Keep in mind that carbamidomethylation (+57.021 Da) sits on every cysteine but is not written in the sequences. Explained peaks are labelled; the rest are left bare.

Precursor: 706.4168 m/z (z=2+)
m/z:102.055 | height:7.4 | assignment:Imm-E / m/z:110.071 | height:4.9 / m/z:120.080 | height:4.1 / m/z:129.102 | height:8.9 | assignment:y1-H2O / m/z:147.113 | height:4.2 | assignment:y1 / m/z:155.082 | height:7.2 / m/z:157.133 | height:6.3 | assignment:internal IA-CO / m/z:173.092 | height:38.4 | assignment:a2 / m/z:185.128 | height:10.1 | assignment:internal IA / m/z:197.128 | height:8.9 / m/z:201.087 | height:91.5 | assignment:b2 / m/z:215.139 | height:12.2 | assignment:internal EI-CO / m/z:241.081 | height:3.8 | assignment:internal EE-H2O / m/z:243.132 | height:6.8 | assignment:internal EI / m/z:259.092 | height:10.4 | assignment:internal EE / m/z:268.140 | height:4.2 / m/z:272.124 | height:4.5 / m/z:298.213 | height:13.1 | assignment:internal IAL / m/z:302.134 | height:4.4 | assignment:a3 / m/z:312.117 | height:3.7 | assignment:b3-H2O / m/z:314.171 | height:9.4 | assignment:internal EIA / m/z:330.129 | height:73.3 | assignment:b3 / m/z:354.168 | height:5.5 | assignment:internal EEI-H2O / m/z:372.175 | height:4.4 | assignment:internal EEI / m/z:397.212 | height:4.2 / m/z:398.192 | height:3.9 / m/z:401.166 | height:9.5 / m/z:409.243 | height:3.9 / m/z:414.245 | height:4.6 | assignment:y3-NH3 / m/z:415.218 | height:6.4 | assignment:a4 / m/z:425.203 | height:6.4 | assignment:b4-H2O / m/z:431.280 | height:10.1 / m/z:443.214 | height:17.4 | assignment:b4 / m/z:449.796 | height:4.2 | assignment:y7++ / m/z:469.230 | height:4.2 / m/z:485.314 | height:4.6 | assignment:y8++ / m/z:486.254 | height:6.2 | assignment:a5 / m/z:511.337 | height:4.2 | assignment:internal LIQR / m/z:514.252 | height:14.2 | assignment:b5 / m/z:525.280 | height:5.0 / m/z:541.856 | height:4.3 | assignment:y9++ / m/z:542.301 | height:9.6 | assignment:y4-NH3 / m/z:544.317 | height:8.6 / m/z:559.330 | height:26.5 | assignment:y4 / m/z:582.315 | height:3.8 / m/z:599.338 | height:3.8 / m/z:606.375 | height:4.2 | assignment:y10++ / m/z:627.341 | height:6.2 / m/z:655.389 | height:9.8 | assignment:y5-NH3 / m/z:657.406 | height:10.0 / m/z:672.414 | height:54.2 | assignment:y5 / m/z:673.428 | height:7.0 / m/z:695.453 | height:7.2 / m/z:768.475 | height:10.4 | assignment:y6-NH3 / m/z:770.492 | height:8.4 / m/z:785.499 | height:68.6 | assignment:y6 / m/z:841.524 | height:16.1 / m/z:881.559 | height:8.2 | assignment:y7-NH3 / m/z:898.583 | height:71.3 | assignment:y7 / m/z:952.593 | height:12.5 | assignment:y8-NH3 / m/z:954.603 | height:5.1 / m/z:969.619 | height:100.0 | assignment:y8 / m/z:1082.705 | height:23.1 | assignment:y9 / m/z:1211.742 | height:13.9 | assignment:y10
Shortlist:
  AEEIALLIQRQK	99%
Molecular formula: C62H110N18O19; Mass error: -0.3 ppm; Stretches of unproven order: A1-E2, Q9-Q11

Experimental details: The sample: run type: standard. Fragmentation was carried out by HCD. Source: synthetic peptides.